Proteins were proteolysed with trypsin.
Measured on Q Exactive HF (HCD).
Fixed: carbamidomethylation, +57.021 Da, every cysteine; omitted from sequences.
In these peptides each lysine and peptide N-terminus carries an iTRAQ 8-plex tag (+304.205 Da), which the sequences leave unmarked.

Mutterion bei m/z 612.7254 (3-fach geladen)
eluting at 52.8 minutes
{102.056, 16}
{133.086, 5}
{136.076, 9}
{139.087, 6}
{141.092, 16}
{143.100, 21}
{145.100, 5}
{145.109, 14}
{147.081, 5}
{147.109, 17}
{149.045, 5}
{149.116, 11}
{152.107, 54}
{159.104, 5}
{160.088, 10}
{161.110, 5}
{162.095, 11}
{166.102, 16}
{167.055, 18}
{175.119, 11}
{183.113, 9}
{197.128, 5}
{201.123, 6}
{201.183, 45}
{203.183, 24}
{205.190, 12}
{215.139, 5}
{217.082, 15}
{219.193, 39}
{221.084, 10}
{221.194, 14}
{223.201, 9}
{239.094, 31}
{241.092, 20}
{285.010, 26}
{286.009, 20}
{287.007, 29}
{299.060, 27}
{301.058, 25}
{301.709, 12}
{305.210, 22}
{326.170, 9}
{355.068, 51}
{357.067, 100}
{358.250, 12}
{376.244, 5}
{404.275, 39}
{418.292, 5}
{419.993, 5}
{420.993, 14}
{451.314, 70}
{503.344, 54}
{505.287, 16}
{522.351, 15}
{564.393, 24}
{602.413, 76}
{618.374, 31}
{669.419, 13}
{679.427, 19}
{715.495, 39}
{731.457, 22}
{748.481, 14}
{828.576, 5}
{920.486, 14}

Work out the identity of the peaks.
305.210 tag ion, 404.275 b1, 451.314 y1, 503.344 b2, 564.393 y2, 602.413 b3, 679.427 y3, 715.495 b4, 828.576 b5

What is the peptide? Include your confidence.
VVVLLSELDLK 99%

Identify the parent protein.
Uncharacterized protein (MAE_24390, B0JHA9), residues 252 to 262.

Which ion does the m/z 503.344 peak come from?
The identity of the m/z 503.344 peak is b2: the first 2 residues (VV), charge 1+.

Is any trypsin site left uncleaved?
No missed cleavages.

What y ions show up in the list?
y1, y2 and y3.